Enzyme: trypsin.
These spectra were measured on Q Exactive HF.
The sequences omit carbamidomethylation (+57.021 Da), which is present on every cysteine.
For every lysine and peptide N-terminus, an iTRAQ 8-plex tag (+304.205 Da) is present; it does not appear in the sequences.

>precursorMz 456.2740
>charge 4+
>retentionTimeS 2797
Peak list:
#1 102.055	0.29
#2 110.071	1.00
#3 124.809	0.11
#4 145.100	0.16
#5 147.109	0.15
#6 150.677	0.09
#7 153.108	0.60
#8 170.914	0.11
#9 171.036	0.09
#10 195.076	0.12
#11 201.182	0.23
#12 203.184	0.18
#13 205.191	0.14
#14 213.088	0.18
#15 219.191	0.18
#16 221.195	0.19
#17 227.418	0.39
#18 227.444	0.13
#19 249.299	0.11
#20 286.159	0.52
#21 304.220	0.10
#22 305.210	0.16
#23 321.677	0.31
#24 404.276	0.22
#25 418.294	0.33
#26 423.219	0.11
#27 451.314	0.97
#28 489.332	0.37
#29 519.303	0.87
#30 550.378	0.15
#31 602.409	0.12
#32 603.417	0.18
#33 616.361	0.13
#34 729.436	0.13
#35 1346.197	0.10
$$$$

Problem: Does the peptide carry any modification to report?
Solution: No, none.

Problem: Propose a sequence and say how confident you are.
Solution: VDPLETELAVK
How sure: near certain

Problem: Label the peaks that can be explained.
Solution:
* 102.055 = Imm-E
* 305.210 = cleaved tag
* 404.276 = b1
* 451.314 = y1
* 519.303 = b2
* 550.378 = y2
* 729.436 = b4

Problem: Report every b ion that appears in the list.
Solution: b1, b2 and b4.

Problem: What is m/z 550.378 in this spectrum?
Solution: m/z: 550.378 | Ion: y2 | Description: the last 2 residues (VK), charge 1+

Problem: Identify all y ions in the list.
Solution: y1 and y2.

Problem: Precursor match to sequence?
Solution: The calculated m/z comes out at 456.2750, for an error of -2.2 ppm.